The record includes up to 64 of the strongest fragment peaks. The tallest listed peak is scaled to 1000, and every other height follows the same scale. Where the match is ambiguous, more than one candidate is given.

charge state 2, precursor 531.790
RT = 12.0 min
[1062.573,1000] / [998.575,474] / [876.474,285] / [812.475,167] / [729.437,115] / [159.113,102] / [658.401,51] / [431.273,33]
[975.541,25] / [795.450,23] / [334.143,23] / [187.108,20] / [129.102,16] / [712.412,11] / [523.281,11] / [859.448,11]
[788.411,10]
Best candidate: SVM[Oxidation]AQVRQK
Certainty: almost certain
PTMs: oxidation on M3; Calculated monoisotopic mass: 1061.5652 Da; Explained intensity: 79%; Bond coverage: 6 of 8; Protein match: Enhancer of mRNA-decapping protein 4 (EDC4, Q6P2E9); Residues: 1360-1368; Precursor neutral mass: 1061.565 Da
Identified fragments:
431.273 → y3
658.401 → y5
729.437 → y6
876.474 → y7
975.541 → y8
187.108 → b2
334.143 → b3
788.411 → b7
129.102 → y1-H2O
712.412 → y6-NH3
812.475 → y7-CH4SO
859.448 → y7-NH3
159.113 → a2
523.281 → p-NH3 2+
1062.573 → p

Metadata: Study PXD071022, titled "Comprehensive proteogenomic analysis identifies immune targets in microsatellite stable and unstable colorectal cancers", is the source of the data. Source organism: Homo sapiens. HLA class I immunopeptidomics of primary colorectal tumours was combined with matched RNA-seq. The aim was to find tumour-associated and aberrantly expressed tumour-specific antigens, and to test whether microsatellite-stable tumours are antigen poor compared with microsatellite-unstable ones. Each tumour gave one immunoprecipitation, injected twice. Recorded for this sample: material: primary tumor tissue (colon); clinical group: colorectal adenocarcinoma; extract: HLA class I peptides (W6/32 immunoprecipitation). A protease was not used on the sample before the peptides were measured. Tandem mass spectra were obtained on Orbitrap Ascend.